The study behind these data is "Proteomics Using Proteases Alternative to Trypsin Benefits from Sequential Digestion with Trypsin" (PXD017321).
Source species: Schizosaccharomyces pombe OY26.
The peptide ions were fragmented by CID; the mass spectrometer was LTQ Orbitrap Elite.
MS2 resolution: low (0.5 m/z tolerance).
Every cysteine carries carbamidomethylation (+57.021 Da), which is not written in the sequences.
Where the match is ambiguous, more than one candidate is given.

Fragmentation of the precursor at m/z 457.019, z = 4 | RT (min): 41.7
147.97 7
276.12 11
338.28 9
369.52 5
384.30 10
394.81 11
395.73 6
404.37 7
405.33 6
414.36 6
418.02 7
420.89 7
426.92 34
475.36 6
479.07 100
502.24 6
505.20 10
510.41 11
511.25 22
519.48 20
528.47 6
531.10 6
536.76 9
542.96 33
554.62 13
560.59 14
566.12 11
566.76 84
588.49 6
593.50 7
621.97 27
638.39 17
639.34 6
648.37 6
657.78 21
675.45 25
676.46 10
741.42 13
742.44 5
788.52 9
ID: KALAKAGNDPAISKKLAE
Confidence: confident, 99%
Mods: none; Elemental formula: C80H141N23O25; Monoisotopic mass: 1824.0469 Da; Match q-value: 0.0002; Taxon: Schizosaccharomyces pombe; Stretches of unproven order: K1-A2, N8-D9, P10-A11, K14-A17
Fragment ions:
- 147.97: y1
- 338.28: y6 2+
- 384.30: b4
- 394.81: y7 2+
- 479.07: y9 2+
- 505.20: y15 3+
- 510.41: b11-H2O 2+
- 519.48: b11 2+
- 542.96: y16 3+
- 566.76: y17 3+ or b12-H2O 2+
- 588.49: y5
- 593.50: y11 2+
- 621.97: y12 2+
- 648.37: y13-H2O 2+
- 657.78: y13 2+
- 675.45: y6
- 676.46: y6 13C
- 788.52: y7